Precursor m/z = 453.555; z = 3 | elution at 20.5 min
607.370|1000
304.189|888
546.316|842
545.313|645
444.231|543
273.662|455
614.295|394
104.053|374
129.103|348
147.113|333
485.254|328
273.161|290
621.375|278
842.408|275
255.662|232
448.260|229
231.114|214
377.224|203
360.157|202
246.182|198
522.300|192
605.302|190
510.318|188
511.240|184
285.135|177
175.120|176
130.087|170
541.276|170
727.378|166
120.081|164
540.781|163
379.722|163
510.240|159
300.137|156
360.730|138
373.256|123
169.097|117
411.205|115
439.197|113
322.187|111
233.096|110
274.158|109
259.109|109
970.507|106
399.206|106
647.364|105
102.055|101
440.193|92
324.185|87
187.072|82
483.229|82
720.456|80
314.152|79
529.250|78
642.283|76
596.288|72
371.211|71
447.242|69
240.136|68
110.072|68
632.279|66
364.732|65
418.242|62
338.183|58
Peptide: MEQKDIEYFR (confidence 0.99)
Backbone bonds with an ion: 7 of 9
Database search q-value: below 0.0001
Protein match: RNA polymerase-binding transcription factor DksA (dksA, Q72A47)
Taxon: Nitratidesulfovibrio vulgaris
Neutral mass: 1357.643 Da
Residues whose order the peaks leave open: M1-Q3
Peaks accounted for:
y_1 +R: 175.120
y_2 +F: 322.187
y_3 +Y: 485.254
y_4 +E: 614.295
y_5 +I: 727.378
y_6 +D: 842.408
y_7 +K: 970.507
b_5: 632.279
y_4-H2O: 596.288
y_8-H2O 2+: 540.781
y_8-NH3 2+: 541.276
y_9-H2O 2+: 605.302
a_2: 233.096
imm(E): 102.055
imm(M): 104.053
imm(F): 120.081

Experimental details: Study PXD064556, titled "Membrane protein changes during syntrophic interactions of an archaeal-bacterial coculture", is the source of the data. The study covers Nitratidesulfovibrio vulgaris str. Hildenborough and Methanococcus maripaludis S2. The sample: material: whole cells; medium: CCMA medium, anaerobic, 37 °C; time: stationary phase. The proteins had been digested by trypsin. Instrument: Orbitrap Exploris 480 (fragmentation by HCD).